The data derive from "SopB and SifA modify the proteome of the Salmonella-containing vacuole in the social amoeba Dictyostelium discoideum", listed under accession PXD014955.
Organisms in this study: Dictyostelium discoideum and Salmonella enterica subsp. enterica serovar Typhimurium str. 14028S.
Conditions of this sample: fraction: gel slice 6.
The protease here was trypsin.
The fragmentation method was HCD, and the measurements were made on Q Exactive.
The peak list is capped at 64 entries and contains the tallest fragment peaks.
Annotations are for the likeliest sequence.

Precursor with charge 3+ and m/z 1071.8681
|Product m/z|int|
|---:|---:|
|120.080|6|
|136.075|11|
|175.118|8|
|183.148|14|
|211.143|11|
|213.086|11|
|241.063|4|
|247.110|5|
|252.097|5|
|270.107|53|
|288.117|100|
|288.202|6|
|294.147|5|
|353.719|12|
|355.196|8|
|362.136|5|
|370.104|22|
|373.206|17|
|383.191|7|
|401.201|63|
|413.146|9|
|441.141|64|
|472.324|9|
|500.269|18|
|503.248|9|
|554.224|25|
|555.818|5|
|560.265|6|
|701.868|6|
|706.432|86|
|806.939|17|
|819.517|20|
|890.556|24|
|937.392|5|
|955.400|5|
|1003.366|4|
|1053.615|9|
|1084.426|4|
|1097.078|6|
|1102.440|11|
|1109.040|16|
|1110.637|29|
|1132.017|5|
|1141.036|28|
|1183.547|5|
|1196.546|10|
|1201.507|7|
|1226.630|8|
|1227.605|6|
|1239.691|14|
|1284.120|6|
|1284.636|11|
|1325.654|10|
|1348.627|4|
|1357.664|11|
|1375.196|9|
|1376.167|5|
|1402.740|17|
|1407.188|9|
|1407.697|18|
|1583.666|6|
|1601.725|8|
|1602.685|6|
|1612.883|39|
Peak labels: 288.117 b3 | 706.432 y6 | 401.201 b4 | 270.107 b3-H2O | 1612.883 y14 | 1110.637 y10 | 890.556 y8 | 819.517 y7 | 500.269 b5 | 1407.697 y26++ isotope | 373.206 a4 | 1402.740 y12 | 806.939 y14++ | 183.148 PI-CO internal | 1239.691 y11 | 353.719 y6++ | 211.143 PI internal | 213.086 b2-H2O | 1357.664 y25++ | 136.075 immonium Y | 1325.654 y25-CH4SO++ | 1053.615 y9 | 503.248 PIYE internal | 1407.188 y26++ | 1375.196 y26-CH4SO++ | 472.324 y4 | 175.118 y1 | 1601.725 b16 | 1226.630 y23++ | 383.191 b4-H2O | 288.202 y2 | 1097.078 y20++ | 560.265 PIYEG internal | 701.868 y12++ | 555.818 y10++ | 247.110 VM[Oxidation] internal | 362.136 VM[Oxidation]D internal
Best candidate: [Formyl]-TTGIVM[Oxidation]DSGDGVSHTVPIYEGYALPHAILR
Match confidence: 85%
Calculated monoisotopic mass: 3212.5812 Da
Precursor mass error: +0.4 ppm
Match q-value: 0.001
Neutral mass: 3212.582 Da
Stretches of unproven order: T1-G3, M6-D7, S8-D10, G11-V16, P17-I18, P25-H26, A27-I28